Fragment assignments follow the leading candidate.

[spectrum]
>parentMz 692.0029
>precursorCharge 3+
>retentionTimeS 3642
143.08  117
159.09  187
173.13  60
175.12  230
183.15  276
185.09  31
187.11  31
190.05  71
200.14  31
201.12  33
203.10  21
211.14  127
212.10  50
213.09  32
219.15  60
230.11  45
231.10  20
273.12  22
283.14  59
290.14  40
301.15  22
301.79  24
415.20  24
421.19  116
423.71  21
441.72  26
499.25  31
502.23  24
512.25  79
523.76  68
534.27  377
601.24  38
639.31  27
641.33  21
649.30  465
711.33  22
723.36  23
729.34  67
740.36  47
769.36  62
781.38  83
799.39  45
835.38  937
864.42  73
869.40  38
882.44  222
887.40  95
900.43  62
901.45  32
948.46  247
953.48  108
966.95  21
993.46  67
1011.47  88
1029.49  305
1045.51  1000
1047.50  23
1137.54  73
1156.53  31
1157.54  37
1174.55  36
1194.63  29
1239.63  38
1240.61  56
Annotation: 175.12 -> y1 | 290.14 -> y2 | 421.19 -> y3 | 534.27 -> y4 | 649.30 -> y5 | 835.38 -> y6 | 948.46 -> y7 | 1045.51 -> y8 | 1174.55 -> y9 | 230.11 -> b3 | 301.15 -> b4 | 641.33 -> b7 | 799.39 -> b9 | 900.43 -> b10 | 1029.49 -> b11 | 1239.63 -> b13 | 273.12 -> y2-NH3 | 1156.53 -> y9-H2O | 1157.54 -> y9-NH3 | 993.46 -> y18-NH3^2 | 212.10 -> b3-H2O | 283.14 -> b4-H2O | 781.38 -> b9-H2O | 882.44 -> b10-H2O | 441.72 -> b10-H2O^2 | 1011.47 -> b11-H2O | 183.15 -> int. PL-CO | 185.09 -> int. PD-CO | 200.14 -> int. AK | 203.10 -> int. TT | 211.14 -> int. PL | 213.09 -> int. PD | 231.10 -> int. TE | 415.20 -> int. LWD | 512.25 -> int. PLWD | 601.24 -> int. PDGTTE | 159.09 -> W immonium
Candidate sequences:
1) AASAKPDGTTEPLWDIMDR | very high
Mods: none | Chemical formula: C89H140N24O31S | Precursor error: +1.5 ppm | Cleavages seen: 13 of 18 | Source protein: Ribitol kinase (SMACR_02408, A0A8S8ZFG8) | Organism: Sordaria macrospora

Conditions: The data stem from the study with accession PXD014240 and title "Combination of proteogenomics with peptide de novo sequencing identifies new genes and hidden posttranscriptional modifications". Sample species: Sordaria macrospora. Protein digestion was performed with trypsin.